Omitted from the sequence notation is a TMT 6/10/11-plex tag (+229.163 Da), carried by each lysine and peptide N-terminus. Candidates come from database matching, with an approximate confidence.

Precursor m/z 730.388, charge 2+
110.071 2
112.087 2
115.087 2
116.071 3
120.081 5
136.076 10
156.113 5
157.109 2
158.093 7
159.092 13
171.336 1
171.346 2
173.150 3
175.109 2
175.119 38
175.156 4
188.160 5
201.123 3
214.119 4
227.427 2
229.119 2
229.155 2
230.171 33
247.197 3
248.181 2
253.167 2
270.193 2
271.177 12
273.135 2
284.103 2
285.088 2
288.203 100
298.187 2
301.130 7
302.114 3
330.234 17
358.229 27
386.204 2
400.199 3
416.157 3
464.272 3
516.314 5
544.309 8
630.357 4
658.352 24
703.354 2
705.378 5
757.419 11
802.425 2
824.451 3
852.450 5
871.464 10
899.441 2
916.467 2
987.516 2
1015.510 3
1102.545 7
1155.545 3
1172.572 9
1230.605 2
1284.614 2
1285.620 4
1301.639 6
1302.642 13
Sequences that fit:
- QWNVNWDIR | 99%
PTMs: only the fixed ones | Chemical formula: C64[13C]4H99N18[15N]O17 | Calculated monoisotopic mass: 1458.7571 Da | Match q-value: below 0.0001 | Protein match: Fermitin family homolog 3 (FERMT3, Q86UX7) | Protein positions: 599-607 | Organism: Homo sapiens
Peak assignments: {"112.09": "immonium R-17", "157.11": "y1-18", "158.09": "y1-17", "159.09": "immonium W", "175.12": "y1", "201.12": "internal-DI-28", "214.12": "internal-NV", "229.12": "internal-DI", "230.17": "intact tag", "270.19": "y2-18", "271.18": "y2-17", "273.14": "internal-WN-28", "288.20": "y2", "301.13": "internal-WN", "302.11": "internal-WD", "330.23": "a1", "358.23": "b1", "386.20": "y3-17", "400.20": "internal-WNV", "416.16": "internal-NWD", "516.31": "a2", "544.31": "b2", "630.36": "a3", "658.35": "b3", "703.35": "y5", "757.42": "b4", "802.43": "y6", "871.46": "b5", "899.44": "y7-17", "916.47": "y7", "1102.55": "y8", "1155.55": "b7-17", "1172.57": "b7"}

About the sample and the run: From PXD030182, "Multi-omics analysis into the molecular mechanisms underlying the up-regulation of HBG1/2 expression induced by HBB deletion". Sample source (organism): Homo sapiens. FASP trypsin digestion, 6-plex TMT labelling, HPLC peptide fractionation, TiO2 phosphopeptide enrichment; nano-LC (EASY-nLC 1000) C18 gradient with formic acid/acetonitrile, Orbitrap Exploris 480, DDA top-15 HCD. Conditions of this sample: strain: HUDEP2; material: cells; mixed conditions: wild type and HBB knockout. Cleaved with trypsin. Peptide fragmentation: HCD.